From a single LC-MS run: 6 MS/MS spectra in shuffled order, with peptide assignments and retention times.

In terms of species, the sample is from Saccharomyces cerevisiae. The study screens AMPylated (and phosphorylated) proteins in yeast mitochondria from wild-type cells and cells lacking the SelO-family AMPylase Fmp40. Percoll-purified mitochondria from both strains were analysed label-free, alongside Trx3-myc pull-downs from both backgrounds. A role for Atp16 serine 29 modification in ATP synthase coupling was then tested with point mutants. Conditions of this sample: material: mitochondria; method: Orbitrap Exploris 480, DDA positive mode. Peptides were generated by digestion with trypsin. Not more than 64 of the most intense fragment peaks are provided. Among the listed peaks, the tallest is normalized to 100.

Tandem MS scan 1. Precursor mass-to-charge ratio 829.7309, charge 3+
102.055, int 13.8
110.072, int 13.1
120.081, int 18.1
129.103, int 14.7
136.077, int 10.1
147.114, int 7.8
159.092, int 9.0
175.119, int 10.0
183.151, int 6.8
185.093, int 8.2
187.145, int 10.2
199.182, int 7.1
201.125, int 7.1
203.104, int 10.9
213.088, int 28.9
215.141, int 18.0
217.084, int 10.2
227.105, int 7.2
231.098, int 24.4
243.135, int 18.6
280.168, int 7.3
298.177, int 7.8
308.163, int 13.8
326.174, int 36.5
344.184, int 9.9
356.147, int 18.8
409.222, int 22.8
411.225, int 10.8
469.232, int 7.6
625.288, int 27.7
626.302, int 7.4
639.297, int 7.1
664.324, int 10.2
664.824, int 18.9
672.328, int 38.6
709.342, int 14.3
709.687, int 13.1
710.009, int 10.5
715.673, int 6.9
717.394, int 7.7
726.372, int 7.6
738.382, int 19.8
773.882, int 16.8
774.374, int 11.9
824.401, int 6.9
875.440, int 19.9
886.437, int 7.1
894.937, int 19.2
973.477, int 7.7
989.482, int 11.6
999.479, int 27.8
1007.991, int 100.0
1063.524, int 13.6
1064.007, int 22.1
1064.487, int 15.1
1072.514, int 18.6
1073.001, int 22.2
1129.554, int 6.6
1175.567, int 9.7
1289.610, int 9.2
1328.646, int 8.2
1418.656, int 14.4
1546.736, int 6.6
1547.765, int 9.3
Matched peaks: y_1 +R 175.119; y_3 +FS 409.222; y_5 +TD 625.288; y_6 +I 738.382; y_7 +H 875.440; y_8 +N 989.482; y_9 +W 1175.567; y_10 +N 1289.610; y_11 +E 1418.656; y_12 +K 1546.736; y_12(2+) 773.882; y_14(2+) +EI 894.937; y_16(2+) +PE 1007.991; y_17(2+) +E 1072.514; b_2 +ET 231.098; b_3 +I 344.184; y_14-NH3(2+) 886.437; y_16-NH3(2+) 999.479; y_17-NH3(2+) 1064.007; b_2-H2O 213.088; b_3-H2O 326.174; b_16-H2O(2+) 973.477; a_1 102.055; a_2 203.104; internal-TI-CO 187.145; internal-TI 215.141; internal-TD 217.084; internal-EP 227.105; internal-IE 243.135; internal-EPE 356.147; internal-IEPE 469.232; internal-PEEIKE 726.372; imm. H 110.072; imm. F 120.081; imm. W 159.092
Suggested sequence: ETIEPEEIKENWNHITDFSR (firm)
Recorded at 56.7 min

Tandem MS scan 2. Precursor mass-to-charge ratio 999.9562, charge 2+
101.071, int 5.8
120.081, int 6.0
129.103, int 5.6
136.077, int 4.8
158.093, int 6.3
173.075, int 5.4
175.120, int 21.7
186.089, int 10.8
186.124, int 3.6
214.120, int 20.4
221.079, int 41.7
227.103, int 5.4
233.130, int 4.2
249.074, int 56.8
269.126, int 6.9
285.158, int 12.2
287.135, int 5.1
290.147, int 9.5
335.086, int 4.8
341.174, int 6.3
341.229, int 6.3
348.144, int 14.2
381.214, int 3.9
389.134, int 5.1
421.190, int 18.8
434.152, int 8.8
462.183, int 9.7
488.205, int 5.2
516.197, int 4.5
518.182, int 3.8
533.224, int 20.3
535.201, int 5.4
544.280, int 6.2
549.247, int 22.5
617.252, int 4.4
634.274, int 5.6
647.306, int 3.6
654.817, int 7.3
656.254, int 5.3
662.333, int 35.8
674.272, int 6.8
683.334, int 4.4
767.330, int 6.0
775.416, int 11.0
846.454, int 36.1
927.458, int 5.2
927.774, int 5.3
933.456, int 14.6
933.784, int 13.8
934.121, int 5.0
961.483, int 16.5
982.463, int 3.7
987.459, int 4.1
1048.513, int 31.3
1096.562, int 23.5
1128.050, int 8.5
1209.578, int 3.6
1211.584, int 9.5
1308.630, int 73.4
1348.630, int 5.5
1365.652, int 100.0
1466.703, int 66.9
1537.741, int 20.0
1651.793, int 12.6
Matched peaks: y_1 +R 175.120; y_2 +D 290.147; y_3 +M 421.190; y_4 +Q 549.247; y_5 +L 662.333; y_6 +I 775.416; y_7 +A 846.454; y_8 +D 961.483; y_9 +S 1048.513; y_10 +Y 1211.584; y_11 +P 1308.630; y_11(2+) 654.817; y_12 +G 1365.652; y_12(2+) 683.334; y_13 +T 1466.703; y_14 +A 1537.741; y_15 +N 1651.793; b_2 +C[Methylthio]V 249.074; b_3 +V 348.144; b_4 +N 462.183; b_5 +A 533.224; b_6 +T 634.274; y_1-NH3 158.093; y_12-NH3 1348.630; b_5-NH3 516.197; b_6-NH3 617.252; b_7-NH3 674.272; a_2 221.079; internal-NA 186.089; internal-VN-CO 186.124; internal-VN 214.120; internal-NAT-H2O 269.126; internal-VNA 285.158; internal-NAT 287.135; internal-PYSDAI 647.306; imm. Q 101.071; imm. Y 136.077
Suggested sequence: C[Methylthio]VVNATGPYSDAILQMDR (firm)
Recorded at 65.2 min

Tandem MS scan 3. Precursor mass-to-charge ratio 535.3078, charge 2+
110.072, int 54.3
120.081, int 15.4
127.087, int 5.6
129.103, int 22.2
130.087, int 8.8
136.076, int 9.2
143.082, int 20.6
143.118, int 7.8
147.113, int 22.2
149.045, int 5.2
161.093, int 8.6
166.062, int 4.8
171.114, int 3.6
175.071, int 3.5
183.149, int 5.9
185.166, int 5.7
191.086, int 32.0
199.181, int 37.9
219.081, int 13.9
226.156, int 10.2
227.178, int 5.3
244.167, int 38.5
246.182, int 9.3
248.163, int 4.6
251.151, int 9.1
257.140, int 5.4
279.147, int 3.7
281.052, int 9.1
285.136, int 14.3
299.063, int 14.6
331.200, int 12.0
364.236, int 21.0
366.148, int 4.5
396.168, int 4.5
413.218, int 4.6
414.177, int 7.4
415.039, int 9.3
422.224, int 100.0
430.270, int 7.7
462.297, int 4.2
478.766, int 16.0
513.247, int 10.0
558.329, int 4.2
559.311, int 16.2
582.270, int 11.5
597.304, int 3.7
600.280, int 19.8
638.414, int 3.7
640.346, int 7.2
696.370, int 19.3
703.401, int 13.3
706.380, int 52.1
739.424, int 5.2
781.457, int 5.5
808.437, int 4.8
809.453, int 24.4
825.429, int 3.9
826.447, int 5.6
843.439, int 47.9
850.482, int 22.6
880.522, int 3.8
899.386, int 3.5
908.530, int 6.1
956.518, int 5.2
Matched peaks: y_1 +K 147.113; y_2 +P 244.167; y_7 843.439; y_7(2+) 422.224; y_8 +I 956.518; y_8(2+) 478.766; b_2 +LI 227.178; b_7 826.447; y_1-H2O 129.103; y_1-NH3 130.087; y_2-H2O 226.156; y_7-H2O 825.429; y_7-H2O(2+) 413.218; b_7-H2O 808.437; a_2 199.181; internal-HF-CO 257.140; internal-HF 285.136; internal-DHFL 513.247; imm. H 110.072; imm. F 120.081
Suggested sequence: LISDHFLPK (good)
Recorded at 36.8 min

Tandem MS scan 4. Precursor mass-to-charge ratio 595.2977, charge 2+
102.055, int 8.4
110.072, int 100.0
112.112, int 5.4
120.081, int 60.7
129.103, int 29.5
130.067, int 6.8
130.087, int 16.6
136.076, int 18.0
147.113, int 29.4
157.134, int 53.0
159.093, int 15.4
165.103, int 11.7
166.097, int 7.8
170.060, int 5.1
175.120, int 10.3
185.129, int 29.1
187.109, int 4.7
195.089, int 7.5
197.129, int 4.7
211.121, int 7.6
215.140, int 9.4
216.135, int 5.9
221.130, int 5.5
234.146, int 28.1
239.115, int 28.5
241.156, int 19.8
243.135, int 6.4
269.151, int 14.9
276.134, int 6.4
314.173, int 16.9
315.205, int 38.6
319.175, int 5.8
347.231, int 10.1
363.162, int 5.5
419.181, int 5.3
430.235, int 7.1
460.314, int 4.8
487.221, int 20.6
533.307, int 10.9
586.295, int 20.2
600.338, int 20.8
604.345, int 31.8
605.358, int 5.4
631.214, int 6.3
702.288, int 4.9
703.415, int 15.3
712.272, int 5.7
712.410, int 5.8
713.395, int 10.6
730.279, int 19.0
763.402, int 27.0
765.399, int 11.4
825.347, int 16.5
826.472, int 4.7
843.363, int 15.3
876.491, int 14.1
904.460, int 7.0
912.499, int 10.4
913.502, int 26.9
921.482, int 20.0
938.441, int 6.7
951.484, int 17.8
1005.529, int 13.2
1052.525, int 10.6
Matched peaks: y_1 +K 147.113; y_2 +S 234.146; y_3 +L 347.231; y_4 +L 460.314; y_7 +GC[Methylthio]V 765.399; y_8 +W 951.484; y_9 +T 1052.525; b_2 +HT 239.115; b_5 +WGC[Methylthio] 631.214; b_6 +V 730.279; b_7 +L 843.363; y_1-H2O 129.103; y_1-NH3 130.087; y_2-H2O 216.135; b_6-H2O 712.272; b_8-H2O 938.441; a_2 211.121; a_6 702.288; p-H2O(2+) 586.295; internal-GC[Methylthio]VL 419.181; imm. H 110.072; imm. W 159.093
Suggested sequence: HTWGC[Methylthio]VLLSK (firm)
Recorded at 54.2 min

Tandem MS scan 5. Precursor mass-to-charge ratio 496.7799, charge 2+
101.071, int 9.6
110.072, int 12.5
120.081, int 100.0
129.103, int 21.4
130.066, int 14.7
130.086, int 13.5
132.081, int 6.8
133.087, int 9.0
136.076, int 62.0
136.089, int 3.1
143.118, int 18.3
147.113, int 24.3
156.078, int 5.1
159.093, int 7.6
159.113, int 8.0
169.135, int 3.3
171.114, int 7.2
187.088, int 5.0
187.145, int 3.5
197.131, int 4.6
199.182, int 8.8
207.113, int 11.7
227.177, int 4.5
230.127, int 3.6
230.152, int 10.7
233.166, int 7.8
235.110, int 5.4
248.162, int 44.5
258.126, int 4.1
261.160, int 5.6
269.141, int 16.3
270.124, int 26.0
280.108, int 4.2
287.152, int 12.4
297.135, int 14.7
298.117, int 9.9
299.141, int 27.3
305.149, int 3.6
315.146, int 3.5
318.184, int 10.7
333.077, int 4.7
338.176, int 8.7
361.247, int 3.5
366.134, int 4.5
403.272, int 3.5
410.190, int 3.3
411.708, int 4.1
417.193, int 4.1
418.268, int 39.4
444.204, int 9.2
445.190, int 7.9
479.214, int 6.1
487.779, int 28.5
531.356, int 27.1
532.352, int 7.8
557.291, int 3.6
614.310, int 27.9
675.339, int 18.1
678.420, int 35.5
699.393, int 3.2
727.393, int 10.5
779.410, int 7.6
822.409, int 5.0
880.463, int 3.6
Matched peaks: y_1 +K 147.113; y_2 +T 248.162; y_3 +I 361.247; y_4 +G 418.268; y_5 +L 531.356; y_6 +F 678.420; b_2 +QW 315.146; y_1-H2O 129.103; y_1-NH3 130.086; y_2-H2O 230.152; b_2-H2O 297.135; b_2-NH3 298.117; b_3-H2O 444.204; b_3-NH3 445.190; b_4-H2O 557.291; b_5-H2O 614.310; b_6-H2O 727.393; a_1 101.071; a_2 287.152; p-H2O(2+) 487.779; internal-LG-CO 143.118; internal-LG 171.114; internal-FL-CO 233.166; internal-FL 261.160; internal-FLG 318.184; imm. F 120.081; imm. W 159.093
Suggested sequence: QWFLGITK (firm)
Recorded at 60.6 min

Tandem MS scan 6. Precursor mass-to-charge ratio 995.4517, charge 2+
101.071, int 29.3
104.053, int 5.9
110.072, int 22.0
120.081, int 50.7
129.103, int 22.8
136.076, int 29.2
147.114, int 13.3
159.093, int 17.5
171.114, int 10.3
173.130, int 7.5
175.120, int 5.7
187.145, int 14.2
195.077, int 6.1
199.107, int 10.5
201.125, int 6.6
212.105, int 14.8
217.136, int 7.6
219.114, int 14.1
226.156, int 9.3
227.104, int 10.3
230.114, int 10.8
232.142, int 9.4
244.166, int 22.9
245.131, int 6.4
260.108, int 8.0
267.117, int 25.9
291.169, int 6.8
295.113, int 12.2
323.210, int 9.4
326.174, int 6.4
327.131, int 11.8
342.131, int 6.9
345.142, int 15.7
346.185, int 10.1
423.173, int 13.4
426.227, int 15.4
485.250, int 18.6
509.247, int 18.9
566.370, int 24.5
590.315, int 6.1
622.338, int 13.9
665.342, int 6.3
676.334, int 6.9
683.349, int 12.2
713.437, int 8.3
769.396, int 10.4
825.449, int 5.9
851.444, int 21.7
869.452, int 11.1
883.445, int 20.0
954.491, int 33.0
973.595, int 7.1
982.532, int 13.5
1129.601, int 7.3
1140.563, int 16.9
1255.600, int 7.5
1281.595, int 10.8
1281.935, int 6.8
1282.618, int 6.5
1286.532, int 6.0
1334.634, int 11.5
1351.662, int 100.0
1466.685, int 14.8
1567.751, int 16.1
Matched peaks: y_1 +R 175.120; y_2 +G 232.142; y_3 +N 346.185; y_4 +Y 509.247; y_5 +L 622.338; y_6 +F 769.396; y_7 +N 883.445; y_8 +A 954.491; y_9 +W 1140.563; y_11 +PN 1351.662; y_11(2+) 676.334; y_12 +D 1466.685; y_13 +T 1567.751; b_2 +YM 295.113; b_3 +Q 423.173; y_11-NH3 1334.634; a_2 267.117; internal-PN 212.105; internal-QT 230.114; internal-MQ 260.108; internal-DPN 327.131; internal-QTD 345.142; imm. Q 101.071; imm. M 104.053; imm. F 120.081; imm. Y 136.076; imm. W 159.093
Suggested sequence: YMQTDPNWANFLYNGR (firm)
Recorded at 74.0 min